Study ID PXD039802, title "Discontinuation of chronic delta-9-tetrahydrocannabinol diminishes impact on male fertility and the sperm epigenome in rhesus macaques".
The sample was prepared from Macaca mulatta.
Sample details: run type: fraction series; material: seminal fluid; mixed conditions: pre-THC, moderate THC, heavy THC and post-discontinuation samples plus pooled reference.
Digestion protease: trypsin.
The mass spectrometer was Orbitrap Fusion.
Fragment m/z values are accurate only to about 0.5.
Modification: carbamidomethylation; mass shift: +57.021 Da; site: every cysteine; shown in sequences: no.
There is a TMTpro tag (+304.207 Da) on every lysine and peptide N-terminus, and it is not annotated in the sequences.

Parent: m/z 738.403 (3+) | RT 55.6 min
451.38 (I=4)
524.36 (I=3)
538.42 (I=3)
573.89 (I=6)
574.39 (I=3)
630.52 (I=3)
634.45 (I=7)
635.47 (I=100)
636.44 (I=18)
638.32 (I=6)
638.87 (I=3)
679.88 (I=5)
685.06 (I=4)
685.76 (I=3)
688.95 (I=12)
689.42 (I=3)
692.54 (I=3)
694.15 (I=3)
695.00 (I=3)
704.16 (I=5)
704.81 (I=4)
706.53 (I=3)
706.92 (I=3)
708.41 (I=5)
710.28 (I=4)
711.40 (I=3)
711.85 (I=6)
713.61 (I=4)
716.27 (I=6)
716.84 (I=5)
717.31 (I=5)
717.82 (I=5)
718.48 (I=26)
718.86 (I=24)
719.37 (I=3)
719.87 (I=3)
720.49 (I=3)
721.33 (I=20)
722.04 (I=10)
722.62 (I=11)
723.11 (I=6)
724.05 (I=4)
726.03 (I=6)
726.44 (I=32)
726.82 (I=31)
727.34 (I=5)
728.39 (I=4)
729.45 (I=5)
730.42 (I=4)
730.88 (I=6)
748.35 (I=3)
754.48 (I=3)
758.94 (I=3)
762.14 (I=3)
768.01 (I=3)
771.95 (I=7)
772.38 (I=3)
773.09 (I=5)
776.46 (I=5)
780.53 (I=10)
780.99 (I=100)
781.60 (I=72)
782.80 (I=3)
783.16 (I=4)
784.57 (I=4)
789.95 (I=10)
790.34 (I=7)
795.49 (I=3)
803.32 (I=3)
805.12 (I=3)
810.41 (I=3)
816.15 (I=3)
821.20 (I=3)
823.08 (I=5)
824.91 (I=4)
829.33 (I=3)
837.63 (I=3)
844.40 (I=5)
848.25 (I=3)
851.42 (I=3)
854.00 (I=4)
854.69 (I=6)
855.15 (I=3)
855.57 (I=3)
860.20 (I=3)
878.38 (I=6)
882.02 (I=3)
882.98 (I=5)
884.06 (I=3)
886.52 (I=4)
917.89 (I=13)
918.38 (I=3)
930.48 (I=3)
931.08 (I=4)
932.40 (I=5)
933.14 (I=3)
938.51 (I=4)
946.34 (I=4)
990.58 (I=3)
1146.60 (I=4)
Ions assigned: [(451.38, "y1 +K"), (538.42, "y2 +S"), (635.47, "y3 +P"), (938.51, "y6 +TTT"), (990.58, "b8"), (1146.60, "b10 +GV"), (688.95, "b12²⁺ +ET"), (718.48, "y4-H2O"), (780.99, "b14-H2O²⁺ or y13-H2O²⁺"), (789.95, "y13²⁺ or b14²⁺"), (636.44, "y3 isotope")]
Top hit: ADGSAVNAGVETTTPSK (high)
Modified residues: only the fixed ones; Formula: C81[13C]14H159N21[15N]4O34; Matched intensity: 34%; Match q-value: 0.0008